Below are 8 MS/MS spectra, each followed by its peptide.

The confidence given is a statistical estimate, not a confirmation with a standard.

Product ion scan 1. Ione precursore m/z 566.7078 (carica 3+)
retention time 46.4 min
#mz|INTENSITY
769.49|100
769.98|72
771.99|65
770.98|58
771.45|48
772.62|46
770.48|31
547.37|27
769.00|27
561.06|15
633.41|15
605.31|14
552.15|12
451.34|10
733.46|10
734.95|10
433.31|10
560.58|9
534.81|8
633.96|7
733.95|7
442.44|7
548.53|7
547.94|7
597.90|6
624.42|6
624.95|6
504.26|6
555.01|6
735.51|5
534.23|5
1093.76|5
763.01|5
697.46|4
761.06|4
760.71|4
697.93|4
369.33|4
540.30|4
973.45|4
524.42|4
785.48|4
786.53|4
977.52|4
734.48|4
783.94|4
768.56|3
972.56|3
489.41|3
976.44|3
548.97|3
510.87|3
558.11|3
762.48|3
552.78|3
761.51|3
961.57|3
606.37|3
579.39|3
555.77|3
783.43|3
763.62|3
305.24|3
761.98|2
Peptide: [TMTpro]-QATPLK[TMTpro]K[TMTpro] (confidence 90%)
Annotated peaks: 433.31 b_1 | 451.34 y_1 | 504.26 b_2 | 547.37 y_4²⁺ | 561.06 prec-H2O³⁺ | 597.90 y_5²⁺ | 605.31 b_3 | 606.37 b_3+i | 633.41 y_6²⁺ | 1093.76 y_4

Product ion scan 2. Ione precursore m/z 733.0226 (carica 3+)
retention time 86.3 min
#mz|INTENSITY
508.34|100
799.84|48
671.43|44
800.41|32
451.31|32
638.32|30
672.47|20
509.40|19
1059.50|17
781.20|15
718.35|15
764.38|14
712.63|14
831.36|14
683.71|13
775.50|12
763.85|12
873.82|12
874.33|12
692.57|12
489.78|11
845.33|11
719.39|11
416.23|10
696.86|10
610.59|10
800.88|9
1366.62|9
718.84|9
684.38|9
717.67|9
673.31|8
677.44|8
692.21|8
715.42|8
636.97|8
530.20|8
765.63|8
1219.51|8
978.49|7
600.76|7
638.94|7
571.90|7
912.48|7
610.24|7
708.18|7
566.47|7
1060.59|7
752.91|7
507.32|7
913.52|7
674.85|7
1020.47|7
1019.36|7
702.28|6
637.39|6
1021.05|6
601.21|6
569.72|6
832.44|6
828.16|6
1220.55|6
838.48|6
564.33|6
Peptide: [TMTpro]-TVEDYFC[Carbamidomethyl]FC[Carbamidomethyl]YGK[TMTpro] (confidence 99%)
Annotated peaks: 416.23 y_4²⁺ | 451.31 y_1 | 489.78 y_5²⁺ | 508.34 y_2 | 509.40 y_2+i | 530.20 b_6²⁺ | 569.72 y_6²⁺ | 610.59 b_7²⁺ | 671.43 y_3 | 672.47 y_3+i | 674.85 b_8-H2O²⁺ | 683.71 b_8²⁺ | 763.85 b_9²⁺ | 831.36 y_4 | 832.44 y_4+i | 845.33 b_10²⁺ | 873.82 b_11²⁺ | 912.48 b_5 | 978.49 y_5 | 1059.50 b_6 | 1060.59 b_6+i | 1219.51 b_7 | 1220.55 b_7+i | 1366.62 b_8

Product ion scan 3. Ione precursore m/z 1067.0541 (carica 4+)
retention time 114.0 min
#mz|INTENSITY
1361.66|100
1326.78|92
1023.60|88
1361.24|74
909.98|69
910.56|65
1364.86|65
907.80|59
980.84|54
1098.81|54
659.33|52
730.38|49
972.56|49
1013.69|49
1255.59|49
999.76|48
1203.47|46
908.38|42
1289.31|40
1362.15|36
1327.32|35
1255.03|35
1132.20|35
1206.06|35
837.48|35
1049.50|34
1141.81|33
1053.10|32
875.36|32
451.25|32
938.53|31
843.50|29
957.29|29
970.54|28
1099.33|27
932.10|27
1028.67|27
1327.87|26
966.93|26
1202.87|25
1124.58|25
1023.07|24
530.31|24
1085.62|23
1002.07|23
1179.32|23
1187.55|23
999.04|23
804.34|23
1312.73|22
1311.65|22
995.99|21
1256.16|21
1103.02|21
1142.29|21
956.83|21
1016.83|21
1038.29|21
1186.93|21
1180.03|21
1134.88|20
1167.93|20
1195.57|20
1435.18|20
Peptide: [TMTpro]-MIVMASHMQEQEVGDGTNFVLVFAGALLELAEELLR (confidence 90%)
Annotated peaks: 530.31 y_4 | 659.33 y_5 | 730.38 y_6 | 843.50 y_7 | 909.98 b_13²⁺ | 938.53 b_14²⁺ | 972.56 y_8 | 995.99 b_15²⁺ | 1002.07 y_18²⁺ | 1085.62 y_9 | 1132.20 b_18²⁺ | 1195.57 y_22²⁺ | 1206.06 b_19²⁺ | 1255.59 b_20²⁺ | 1311.65 b_21²⁺ | 1326.78 y_12 | 1361.66 b_22²⁺ | 1435.18 b_23²⁺

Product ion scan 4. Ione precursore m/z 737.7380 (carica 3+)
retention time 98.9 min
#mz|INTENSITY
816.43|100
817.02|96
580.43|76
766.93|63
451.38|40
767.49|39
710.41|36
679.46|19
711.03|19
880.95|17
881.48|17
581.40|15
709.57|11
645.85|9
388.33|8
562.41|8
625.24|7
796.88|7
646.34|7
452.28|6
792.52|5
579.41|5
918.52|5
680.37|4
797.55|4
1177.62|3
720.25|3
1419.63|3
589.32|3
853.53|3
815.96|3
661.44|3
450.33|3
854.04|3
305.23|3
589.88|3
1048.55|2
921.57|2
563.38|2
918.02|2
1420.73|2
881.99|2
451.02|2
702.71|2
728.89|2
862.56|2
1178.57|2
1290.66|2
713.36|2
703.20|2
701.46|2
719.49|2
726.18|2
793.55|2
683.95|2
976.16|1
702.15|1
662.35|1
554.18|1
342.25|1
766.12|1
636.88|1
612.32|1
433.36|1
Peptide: [TMTpro]-LWEEGEELELVEK[TMTpro] (confidence 99%)
Annotated peaks: 451.38 y_1 | 452.28 y_1+i | 562.41 y_2-H2O | 580.43 y_2 | 581.40 y_2+i | 589.32 b_7²⁺ | 645.85 b_8²⁺ | 661.44 y_3-H2O | 662.35 y_3-H2O+i | 679.46 y_3 | 680.37 y_3+i | 710.41 b_9²⁺ | 766.93 b_10²⁺ | 792.52 y_4 | 793.55 y_4+i | 816.43 b_11²⁺ | 880.95 b_12²⁺ | 921.57 y_5 | 1048.55 b_6 | 1177.62 b_7 | 1178.57 b_7+i | 1290.66 b_8 | 1419.63 b_9 | 1420.73 b_9+i

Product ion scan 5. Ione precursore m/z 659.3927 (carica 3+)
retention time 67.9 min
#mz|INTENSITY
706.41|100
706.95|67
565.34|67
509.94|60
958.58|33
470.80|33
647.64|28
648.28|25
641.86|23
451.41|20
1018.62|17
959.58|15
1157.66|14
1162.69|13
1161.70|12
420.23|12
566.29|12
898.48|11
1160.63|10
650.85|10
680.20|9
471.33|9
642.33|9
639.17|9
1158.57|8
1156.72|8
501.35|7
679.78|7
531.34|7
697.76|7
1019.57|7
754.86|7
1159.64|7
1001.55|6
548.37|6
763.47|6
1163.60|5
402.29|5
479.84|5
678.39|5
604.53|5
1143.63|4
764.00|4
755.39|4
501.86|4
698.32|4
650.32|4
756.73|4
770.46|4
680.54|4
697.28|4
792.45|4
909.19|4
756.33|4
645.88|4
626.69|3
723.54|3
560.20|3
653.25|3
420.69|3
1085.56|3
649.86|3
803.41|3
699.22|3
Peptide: [TMTpro]-LLPQTTPENINK[TMTpro] (confidence 99%)
Annotated peaks: 451.41 y_1 | 470.80 b_6-H2O²⁺ | 479.84 b_6²⁺ | 509.94 y_6²⁺ | 531.34 b_2 | 548.37 y_2-NH3 | 565.34 y_2 | 566.29 y_2+i | 678.39 y_3 | 706.41 b_10²⁺ | 723.54 y_10²⁺ | 763.47 b_11²⁺ | 792.45 y_4 | 958.58 b_6 | 959.58 b_6+i | 1018.62 y_6 | 1019.57 y_6+i

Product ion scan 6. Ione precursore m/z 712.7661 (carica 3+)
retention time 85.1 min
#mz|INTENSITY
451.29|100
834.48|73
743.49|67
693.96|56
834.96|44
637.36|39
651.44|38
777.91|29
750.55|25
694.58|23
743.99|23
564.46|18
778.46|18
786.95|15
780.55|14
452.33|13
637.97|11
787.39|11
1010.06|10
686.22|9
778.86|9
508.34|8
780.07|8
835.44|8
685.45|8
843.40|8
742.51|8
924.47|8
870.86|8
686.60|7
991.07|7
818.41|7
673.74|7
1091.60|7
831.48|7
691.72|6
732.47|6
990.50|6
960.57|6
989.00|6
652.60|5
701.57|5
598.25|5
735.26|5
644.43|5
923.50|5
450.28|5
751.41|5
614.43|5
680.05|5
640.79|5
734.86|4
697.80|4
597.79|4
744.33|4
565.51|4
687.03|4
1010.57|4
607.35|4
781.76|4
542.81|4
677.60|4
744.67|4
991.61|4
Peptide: [TMTpro]-LLLGSNQNEIVSLK[TMTpro] (confidence 90%)
Annotated peaks: 451.29 y_1 | 452.33 y_1+i | 564.46 y_2 | 565.51 y_2+i | 637.36 b_9²⁺ | 644.43 b_3 | 651.44 y_3 | 652.60 y_3+i | 693.96 b_10²⁺ | 701.57 b_4 | 732.47 y_4-H2O | 743.49 b_11²⁺ | 750.55 y_4 | 751.41 y_4+i | 777.91 b_12-H2O²⁺ | 786.95 b_12²⁺ | 834.48 b_13-H2O²⁺

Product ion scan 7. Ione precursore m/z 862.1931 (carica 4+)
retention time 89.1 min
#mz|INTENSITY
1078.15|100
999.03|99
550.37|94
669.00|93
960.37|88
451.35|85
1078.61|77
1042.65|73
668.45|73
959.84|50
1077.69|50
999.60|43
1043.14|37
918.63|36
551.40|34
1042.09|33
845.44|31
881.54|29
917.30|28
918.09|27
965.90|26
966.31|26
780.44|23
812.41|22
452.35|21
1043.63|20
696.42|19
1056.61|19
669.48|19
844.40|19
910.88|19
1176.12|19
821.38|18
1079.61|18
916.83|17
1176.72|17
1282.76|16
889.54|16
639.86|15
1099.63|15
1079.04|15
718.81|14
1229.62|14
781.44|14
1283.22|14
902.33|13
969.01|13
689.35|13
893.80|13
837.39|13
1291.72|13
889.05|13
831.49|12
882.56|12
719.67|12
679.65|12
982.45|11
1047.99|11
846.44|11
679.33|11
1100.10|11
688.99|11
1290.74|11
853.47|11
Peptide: [TMTpro]-K[TMTpro]NPMTNYTTVPQELMDHSISPFMR (confidence 90%)
Annotated peaks: 550.37 y_4 | 551.40 y_4+i | 837.39 y_7 | 844.40 y_14²⁺

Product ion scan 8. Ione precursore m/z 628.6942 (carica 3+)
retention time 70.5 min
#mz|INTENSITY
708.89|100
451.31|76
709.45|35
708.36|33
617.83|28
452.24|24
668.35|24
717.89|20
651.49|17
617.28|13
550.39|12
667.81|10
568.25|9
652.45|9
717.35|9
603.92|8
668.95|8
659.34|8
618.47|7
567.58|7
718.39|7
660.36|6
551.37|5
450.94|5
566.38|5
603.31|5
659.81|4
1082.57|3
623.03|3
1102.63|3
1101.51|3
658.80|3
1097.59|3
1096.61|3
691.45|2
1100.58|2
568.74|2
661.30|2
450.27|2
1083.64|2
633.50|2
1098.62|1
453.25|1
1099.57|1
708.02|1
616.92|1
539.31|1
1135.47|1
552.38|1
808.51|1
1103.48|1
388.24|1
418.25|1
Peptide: [TMTpro]-SWIEQEGVTVK[TMTpro] (confidence 90%)
Annotated peaks: 451.31 y_1 | 452.24 y_1+i | 550.39 y_2 | 551.37 y_2+i | 568.25 b_7²⁺ | 617.83 b_8²⁺ | 623.03 prec-H2O³⁺ | 651.49 y_3 | 652.45 y_3+i | 658.80 b_9-H2O²⁺ | 667.81 b_9²⁺ | 691.45 b_3 | 708.36 b_10-H2O²⁺ | 717.35 b_10²⁺

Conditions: Organism of origin: Homo sapiens. Sample conditions: material: cultured cells; mixed conditions: mesothelioma patient-derived cell lines 7T, 8T, 13T and healthy primary control cells. Proteolysis was carried out with trypsin. Acquisition details: instrument Orbitrap Fusion Lumos, fragmentation CID. Fragment masses are of low resolution, good to about 0.5 m/z.